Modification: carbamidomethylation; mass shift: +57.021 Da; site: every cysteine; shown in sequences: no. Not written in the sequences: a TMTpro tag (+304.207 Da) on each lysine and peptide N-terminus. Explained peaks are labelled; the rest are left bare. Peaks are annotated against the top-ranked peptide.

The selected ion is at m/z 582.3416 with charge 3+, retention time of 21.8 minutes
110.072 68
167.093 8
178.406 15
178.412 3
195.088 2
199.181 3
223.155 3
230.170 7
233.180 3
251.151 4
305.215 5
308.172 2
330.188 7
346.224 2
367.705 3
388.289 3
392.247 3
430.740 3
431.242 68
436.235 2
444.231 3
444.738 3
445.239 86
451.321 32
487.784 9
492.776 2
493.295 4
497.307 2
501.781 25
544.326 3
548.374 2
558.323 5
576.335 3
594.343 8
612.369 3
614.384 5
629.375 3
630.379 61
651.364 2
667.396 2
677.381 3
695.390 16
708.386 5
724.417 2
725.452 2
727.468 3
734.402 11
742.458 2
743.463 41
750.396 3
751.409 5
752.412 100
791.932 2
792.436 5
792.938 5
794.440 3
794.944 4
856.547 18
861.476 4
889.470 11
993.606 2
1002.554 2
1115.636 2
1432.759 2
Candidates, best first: no confident match
Observed mass: 1744.003 Da

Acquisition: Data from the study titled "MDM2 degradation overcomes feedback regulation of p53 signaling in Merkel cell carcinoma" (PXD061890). Source organism: Homo sapiens. Digestion was done with trypsin. Recorded with HCD fragmentation (instrument: Orbitrap Fusion Lumos).